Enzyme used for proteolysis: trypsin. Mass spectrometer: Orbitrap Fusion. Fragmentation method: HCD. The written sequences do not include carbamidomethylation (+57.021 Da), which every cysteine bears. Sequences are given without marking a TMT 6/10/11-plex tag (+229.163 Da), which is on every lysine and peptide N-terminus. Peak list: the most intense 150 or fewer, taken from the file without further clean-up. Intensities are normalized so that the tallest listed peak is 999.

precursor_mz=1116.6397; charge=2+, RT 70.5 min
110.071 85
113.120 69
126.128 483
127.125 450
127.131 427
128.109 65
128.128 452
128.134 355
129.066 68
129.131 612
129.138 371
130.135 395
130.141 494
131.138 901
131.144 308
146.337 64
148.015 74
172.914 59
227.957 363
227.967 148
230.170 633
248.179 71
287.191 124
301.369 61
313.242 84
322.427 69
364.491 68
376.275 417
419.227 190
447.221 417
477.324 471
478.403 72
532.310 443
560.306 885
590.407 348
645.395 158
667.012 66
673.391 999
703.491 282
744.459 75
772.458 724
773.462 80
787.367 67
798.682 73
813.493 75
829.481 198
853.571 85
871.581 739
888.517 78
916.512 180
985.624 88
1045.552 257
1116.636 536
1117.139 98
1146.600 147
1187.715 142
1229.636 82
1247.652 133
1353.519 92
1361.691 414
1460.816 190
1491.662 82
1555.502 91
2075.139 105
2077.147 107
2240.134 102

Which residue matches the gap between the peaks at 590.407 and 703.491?
The difference is 113.084, which corresponds to leucine or isoleucine (L/I), residue mass 113.084.

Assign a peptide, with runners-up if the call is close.
GCILVGSETTNPALLTK
Chance of being right: 0.99
Next best: n/a

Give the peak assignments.
y1 376.275 | y2 477.324 | y3 590.407 | y4 703.491 | y6 871.581 | y7 985.624 | y9 1187.715 | y12 1460.816 | b1 287.191 | b2 447.221 | b3 560.306 | b4 673.391 | b5 772.458 | b6 829.481 | b7 916.512 | b8 1045.552 | b9 1146.600 | b10 1247.652 | b11 1361.691 | y6-H2O 853.571 | b10-H2O 1229.636 | a2 419.227 | a3 532.310 | a4 645.395 | a5 744.459 | a7 888.517 | prec++ 1116.636 | tag ion 230.170 | tag reporter 126.128 | tag reporter 127.125 | tag reporter 127.131 | tag reporter 128.128 | tag reporter 128.134 | tag reporter 129.131 | tag reporter 129.138 | tag reporter 130.135 | tag reporter 130.141 | tag reporter 131.138 | tag reporter 131.144 | b5 M+1 773.462 | prec++ M+1 1117.139

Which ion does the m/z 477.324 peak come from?
m/z 477.324 is y2: the last 2 residues (TK), charge 1+.

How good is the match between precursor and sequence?
Calculated m/z: 1116.6373; error: +2.1 ppm.